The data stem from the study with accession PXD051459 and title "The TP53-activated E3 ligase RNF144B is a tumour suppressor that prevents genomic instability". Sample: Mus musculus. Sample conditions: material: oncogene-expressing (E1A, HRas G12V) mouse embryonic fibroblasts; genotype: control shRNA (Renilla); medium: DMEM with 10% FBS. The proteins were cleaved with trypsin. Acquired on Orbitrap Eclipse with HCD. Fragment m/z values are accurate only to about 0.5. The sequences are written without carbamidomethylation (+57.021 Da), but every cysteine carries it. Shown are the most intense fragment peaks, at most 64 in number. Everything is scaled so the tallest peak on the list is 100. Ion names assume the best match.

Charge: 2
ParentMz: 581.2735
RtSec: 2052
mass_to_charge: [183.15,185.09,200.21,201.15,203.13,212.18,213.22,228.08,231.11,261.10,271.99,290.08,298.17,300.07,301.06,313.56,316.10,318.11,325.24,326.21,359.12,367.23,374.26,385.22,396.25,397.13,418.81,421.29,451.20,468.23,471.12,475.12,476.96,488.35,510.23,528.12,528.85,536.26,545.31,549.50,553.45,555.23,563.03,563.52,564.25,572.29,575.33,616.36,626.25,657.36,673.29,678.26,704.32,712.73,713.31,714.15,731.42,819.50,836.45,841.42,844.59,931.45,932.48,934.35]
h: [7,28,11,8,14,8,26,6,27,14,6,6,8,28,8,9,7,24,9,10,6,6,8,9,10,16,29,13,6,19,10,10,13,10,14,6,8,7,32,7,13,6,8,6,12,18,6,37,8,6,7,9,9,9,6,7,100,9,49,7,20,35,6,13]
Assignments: y2 +NK 261.10 | y3 +L 374.26 | y4 +N 488.35 | y5 +G 545.31 | y6 +A 616.36 | y7 +D 731.42 | y8 +L 844.59 | y9 +S 931.45 | b2 +DD 231.11 | b3 +S 318.11 | y7-H2O 713.31 | b3-H2O 300.07 | b5-H2O 528.12 | a2 203.13 | a3 290.08 | precursor-H2O++ 572.29 | y9 13C 932.48
Interpretation: DDSLDAGNLNK, 99%
Mass error: +1.3 ppm | Explained intensity: 43% | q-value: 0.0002 | Source protein: Midasin (Mdn1, A2ANY6) | Species: Mus musculus | Measured neutral mass: 1160.532 Da